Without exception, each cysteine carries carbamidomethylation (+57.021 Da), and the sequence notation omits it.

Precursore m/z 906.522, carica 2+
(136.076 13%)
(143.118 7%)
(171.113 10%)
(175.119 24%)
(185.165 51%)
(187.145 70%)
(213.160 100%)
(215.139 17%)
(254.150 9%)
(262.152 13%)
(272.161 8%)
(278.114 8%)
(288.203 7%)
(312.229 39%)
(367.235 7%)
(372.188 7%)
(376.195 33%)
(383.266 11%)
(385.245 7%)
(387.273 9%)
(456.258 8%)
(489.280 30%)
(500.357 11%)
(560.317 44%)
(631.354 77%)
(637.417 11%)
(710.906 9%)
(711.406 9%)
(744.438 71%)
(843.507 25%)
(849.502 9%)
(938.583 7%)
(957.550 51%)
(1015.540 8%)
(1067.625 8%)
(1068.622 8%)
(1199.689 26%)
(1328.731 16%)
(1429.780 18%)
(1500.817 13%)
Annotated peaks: 175.119: y1 +R | 262.152: y2 +S | 376.195: y3 +N | 489.280: y4 +L | 560.317: y5 +A | 631.354: y6 +A | 744.438: y7 +I | 843.507: y8 +V | 957.550: y9 +N | 1199.689: y10 +K(gg) | 1328.731: y11 +E | 1429.780: y12 +T | 1500.817: y13 +A | 213.160: b2 +LV | 312.229: b3 +V | 383.266: b4 +A | 185.165: a2 | 143.118: internal-VA-28 | 171.113: internal-VA | 254.150: internal-VAT-18 | 272.161: internal-VAT | 372.188: internal-EK(gg) | 456.258: internal-K(gg)NV
Rank 1: LVVATEK(gg)NVIAALNSR
Estimated probability: 99%
PTMs: a diglycine remnant of ubiquitin on K7
Chemical formula: C78H138N24O25
Taxon: Homo sapiens
Precursor neutral mass: 1811.029 Da
Stretches of unproven order: L1-V2

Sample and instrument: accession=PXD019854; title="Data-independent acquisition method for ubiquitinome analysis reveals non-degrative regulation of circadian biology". Species: Homo sapiens. Conditions of this sample: strain: U2OS; material: cells; treatment: MG132 (proteasome inhibitor); dose: 10 µM; time: 4 h; medium: DMEM with 10% fetal bovine serum; extract: diGly (K-ε-GG) antibody enrichment; fraction: pool P2. The proteins had been digested by trypsin. Spectra were acquired by HCD fragmentation; the instrument was Q Exactive.